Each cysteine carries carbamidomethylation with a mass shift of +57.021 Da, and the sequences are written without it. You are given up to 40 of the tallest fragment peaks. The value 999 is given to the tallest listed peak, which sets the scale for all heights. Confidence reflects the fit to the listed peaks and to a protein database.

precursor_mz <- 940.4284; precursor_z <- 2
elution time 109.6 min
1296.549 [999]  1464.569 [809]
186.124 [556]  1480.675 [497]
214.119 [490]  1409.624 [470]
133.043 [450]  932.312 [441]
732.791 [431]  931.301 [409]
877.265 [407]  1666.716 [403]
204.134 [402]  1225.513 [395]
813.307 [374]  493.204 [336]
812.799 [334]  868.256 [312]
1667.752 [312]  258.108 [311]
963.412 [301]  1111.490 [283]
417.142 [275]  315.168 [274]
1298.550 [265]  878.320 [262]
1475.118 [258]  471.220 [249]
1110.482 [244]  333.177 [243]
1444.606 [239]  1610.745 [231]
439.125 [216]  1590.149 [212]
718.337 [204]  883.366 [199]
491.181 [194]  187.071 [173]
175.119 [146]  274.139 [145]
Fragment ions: {"y1": 175.119, "y6": 718.337, "y8": 963.412, "y9": 1110.482, "y10": 1225.513, "y11": 1296.549, "y12": 1409.624, "y13": 1480.675, "y15": 1666.716, "b2": 214.119, "b5": 471.220, "a2": 186.124, "int. GQ(deam)A": 258.108, "y9 isotope": 1111.490}
Peptide call: NVGQ(deam)AIADFNMIEEGDR
Confidence: 0.85
Also possible: none in contention
Modifications: deamidation on Q4 | Formula: C78H122N22O30S | Calculated monoisotopic mass: 1878.8418 Da | Explained intensity: 40% | Cleavages seen: 9 of 16 | Order not shown by the fragments: N1-V2, G3-Q4, N10-M11, I12-D16

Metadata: Protease used: trypsin. How were the spectra acquired? On Q Exactive, using HCD.